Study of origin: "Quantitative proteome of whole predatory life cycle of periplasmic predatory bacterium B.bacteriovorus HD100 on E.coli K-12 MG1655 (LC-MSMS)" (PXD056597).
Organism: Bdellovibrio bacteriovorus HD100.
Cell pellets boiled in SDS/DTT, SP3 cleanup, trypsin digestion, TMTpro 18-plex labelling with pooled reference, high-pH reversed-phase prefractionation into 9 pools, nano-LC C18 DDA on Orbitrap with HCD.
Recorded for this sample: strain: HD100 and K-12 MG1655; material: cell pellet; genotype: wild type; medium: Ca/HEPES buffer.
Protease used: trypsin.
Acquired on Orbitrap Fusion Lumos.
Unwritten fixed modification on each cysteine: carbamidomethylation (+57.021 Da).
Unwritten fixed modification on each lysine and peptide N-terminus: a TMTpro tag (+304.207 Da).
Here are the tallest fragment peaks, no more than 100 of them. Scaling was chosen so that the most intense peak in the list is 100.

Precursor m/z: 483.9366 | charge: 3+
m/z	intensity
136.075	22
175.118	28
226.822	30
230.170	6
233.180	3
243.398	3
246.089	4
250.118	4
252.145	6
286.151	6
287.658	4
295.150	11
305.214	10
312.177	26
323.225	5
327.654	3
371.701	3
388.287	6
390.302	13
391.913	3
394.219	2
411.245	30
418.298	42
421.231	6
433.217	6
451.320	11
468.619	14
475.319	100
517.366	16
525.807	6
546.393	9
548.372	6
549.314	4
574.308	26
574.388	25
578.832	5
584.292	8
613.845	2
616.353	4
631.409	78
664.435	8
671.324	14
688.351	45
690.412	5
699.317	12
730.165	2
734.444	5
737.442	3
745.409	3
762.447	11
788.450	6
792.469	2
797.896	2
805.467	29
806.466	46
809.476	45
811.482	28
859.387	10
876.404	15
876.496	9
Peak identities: 175.118 (y1 +R), 312.177 (y2 +H), 411.245 (y3 +V), 574.308 (y4 +Y), 287.658 (y4²⁺), 688.351 (y5 +N), 418.298 (b1 +L), 475.319 (b2 +G), 574.388 (b3 +V), 631.409 (b4 +G), 762.447 (b5 +M), 876.496 (b6 +N), 295.150 (y2-NH3), 394.219 (y3-NH3), 671.324 (y5-NH3), 859.387 (y7-NH3), 390.302 (a1), 546.393 (a3), 246.089 (internal MN), 136.075 (immonium Y), 305.214 (intact tag)
Ranked matches:
- LGVGMNYVHR (firm)
PTMs: only the fixed ones; Elemental formula: C58[13C]7H105N17[15N]2O16S; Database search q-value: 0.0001; Protein match: Cytochrome c domain-containing protein (Bd3207, Q6MIF2); Species: Bdellovibrio bacteriovorus; Stretches of unproven order: none